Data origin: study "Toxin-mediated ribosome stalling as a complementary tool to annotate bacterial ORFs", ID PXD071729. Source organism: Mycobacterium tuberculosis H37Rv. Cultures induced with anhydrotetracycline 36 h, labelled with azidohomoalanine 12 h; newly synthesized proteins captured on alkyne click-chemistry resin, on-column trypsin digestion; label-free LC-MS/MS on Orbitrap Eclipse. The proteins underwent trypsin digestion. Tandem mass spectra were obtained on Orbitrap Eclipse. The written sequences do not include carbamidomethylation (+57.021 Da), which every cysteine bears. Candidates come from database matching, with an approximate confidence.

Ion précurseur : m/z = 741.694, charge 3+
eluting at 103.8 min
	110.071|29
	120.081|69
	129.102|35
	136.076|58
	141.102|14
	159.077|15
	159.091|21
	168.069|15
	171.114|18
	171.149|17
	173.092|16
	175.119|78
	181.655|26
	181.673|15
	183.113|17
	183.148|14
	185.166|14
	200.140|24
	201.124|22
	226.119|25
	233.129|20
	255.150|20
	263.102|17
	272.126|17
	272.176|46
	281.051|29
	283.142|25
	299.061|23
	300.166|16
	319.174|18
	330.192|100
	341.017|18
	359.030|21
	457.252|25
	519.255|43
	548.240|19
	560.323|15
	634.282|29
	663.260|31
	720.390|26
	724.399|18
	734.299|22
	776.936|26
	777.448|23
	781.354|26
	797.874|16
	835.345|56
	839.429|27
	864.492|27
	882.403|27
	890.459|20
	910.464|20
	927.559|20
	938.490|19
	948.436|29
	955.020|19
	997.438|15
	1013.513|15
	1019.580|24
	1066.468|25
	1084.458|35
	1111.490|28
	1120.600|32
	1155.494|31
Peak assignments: y1 +R at 175.119, y4 +EED at 548.240, y5 +D at 663.260, y6 +A at 734.299, y7 +T at 835.345, y8 +L at 948.436, y9 +Y at 1111.490, b10 at 1013.513, a2 at 171.149, int VDG at 272.126, imm Y at 136.076
Putative peptide: VVDGVVSDEIVYLTADEEDR, low, 45% / VVDGVVSDELVYLTADEEDR, low, 45%
The sequence fits with Ile and with Leu.